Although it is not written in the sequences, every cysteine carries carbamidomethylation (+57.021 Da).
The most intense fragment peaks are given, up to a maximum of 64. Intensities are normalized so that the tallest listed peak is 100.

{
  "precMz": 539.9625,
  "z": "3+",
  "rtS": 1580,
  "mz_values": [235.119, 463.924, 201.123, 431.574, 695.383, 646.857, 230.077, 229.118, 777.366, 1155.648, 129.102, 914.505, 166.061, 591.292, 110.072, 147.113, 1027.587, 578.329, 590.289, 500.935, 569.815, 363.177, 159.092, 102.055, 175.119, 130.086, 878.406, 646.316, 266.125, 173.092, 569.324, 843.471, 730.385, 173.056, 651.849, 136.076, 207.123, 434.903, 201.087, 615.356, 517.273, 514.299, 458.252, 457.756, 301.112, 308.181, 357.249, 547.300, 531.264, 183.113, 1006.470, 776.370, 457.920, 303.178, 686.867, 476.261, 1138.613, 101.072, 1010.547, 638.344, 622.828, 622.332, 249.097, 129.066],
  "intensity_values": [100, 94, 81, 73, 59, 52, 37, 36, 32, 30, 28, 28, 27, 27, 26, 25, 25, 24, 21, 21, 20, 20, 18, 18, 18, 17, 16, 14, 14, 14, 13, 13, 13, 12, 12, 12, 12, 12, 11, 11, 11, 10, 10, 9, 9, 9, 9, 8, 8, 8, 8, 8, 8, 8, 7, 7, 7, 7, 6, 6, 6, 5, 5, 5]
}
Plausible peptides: {"VEPHQLAIDRPSQK": 0.99}
Mods: none | Elemental formula: C70H116N22O22 | Mass error: +1.4 ppm | Intensity explained: 71% | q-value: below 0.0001 | Protein's organism: Homo sapiens | Precursor neutral mass: 1616.866 Da
Fragment annotation:
* 147.11 = y1
* 615.36 = y5
* 308.18 = y5 2+
* 730.39 = y6
* 843.47 = y7
* 914.51 = y8
* 457.76 = y8 2+
* 1027.59 = y9
* 514.30 = y9 2+
* 1155.65 = y10
* 578.33 = y10 2+
* 646.86 = y11 2+
* 431.57 = y11 3+
* 695.38 = y12 2+
* 463.92 = y12 3+
* 229.12 = b2
* 591.29 = b5
* 129.10 = y1-H2O
* 130.09 = y1-NH3
* 173.09 = y3-NH3 2+
* 1138.61 = y10-NH3
* 569.32 = y10-H2O 2+
* 569.82 = y10-NH3 2+
* 638.34 = y11-NH3 2+
* 686.87 = y12-NH3 2+
* 201.12 = a2
* 207.12 = internal-PH-CO
* 235.12 = internal-PH
* 266.13 = internal-HQ
* 363.18 = internal-PHQ
* 476.26 = internal-PHQL
* 547.30 = internal-PHQLA
* 101.07 = Q immonium
* 102.06 = E immonium
* 110.07 = H immonium
Another precursor seems to contribute: DGGAWGTEQR [z=2] - b2 173.06, y1 175.12, b3 230.08, b4 301.11, y2 303.18, y5 590.29, y6 776.37

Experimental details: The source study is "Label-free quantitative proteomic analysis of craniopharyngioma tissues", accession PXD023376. The sample analysed here came from Homo sapiens. Experimental condition: material: tumor tissue; clinical group: adamantinomatous craniopharyngioma. Cleavage enzyme: trypsin. The mass spectrometer used was Q Exactive Plus, with HCD as the fragmentation method.